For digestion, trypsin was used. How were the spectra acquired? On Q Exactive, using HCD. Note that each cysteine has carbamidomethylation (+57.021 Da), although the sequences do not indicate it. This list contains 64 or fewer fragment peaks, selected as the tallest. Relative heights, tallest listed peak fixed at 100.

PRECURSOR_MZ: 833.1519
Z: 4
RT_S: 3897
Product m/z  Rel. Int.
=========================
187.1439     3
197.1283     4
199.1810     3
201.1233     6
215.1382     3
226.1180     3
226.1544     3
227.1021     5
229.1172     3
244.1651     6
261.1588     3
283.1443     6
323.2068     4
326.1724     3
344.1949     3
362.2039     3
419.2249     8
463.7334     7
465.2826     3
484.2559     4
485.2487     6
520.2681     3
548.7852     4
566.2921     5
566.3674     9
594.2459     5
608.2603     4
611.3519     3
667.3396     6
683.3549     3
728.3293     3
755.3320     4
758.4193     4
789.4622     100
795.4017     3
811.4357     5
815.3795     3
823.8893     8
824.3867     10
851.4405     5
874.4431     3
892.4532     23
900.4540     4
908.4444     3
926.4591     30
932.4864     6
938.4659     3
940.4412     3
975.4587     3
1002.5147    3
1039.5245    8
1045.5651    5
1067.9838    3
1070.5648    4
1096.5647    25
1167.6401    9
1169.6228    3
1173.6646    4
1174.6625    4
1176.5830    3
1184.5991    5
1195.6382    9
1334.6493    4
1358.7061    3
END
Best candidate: [Delta:H(2)C(2)]-ISRVEAEDLGVYYCWQGTHFPQTFGGGTK, more likely than not
Explained peaks: 344.1949 is y4-H2O | 362.2039 is y4 | 419.2249 is y5 | 463.7334 is b8²⁺ | 465.2826 is b4-NH3 | 548.7852 is b10²⁺ | 566.2921 is y6 | 611.3519 is b5 | 667.3396 is y7 | 795.4017 is y8 | 811.4357 is b7 | 874.4431 is y9-H2O | 892.4532 is y9 | 908.4444 is b8-H2O | 926.4591 is b8 | 1067.9838 is y18²⁺ | 1096.5647 is b10 | 1167.6401 is a11 | 1176.5830 is y11 | 1195.6382 is b11 | 1334.6493 is y13 | 1358.7061 is b12